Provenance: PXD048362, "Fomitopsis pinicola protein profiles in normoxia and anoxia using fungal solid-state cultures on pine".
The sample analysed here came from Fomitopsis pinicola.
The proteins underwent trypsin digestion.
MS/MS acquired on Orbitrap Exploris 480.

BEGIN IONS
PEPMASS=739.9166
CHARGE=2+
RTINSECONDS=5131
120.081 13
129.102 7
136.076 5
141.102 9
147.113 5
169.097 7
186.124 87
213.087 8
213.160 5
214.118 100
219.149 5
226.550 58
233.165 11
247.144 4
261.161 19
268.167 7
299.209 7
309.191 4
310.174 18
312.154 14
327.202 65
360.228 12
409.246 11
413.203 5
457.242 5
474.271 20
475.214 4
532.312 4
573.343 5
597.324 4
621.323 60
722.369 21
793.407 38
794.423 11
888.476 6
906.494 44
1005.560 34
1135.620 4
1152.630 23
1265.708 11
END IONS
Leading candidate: NVLFVIATPDVYK (0.99)
Modifications: none; Chemical formula: C71H111N15O19; Monoisotopic mass: 1477.8181 Da; Precursor error: +0.4 ppm; Bonds covered: 10 of 12; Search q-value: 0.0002; Precursor neutral mass: 1477.819 Da
Identified fragments:
immonium F	120.08
y1-H2O	129.10
immonium Y	136.08
y1	147.11
a2	186.12
internal PD	213.09
internal VL	213.16
b2	214.12
internal FV-CO	219.15
internal LF-CO	233.17
internal FV	247.14
internal LF	261.16
a3	299.21
b3-H2O	309.19
y2	310.17
internal PDV	312.15
b3	327.20
internal VLF	360.23
y3	409.25
internal TPDV	413.20
b4-NH3	457.24
b4	474.27
b5	573.34
y5	621.32
y6	722.37
y7	793.41
y8-H2O	888.48
y8	906.49
y9	1005.56
y10	1152.63
y11	1265.71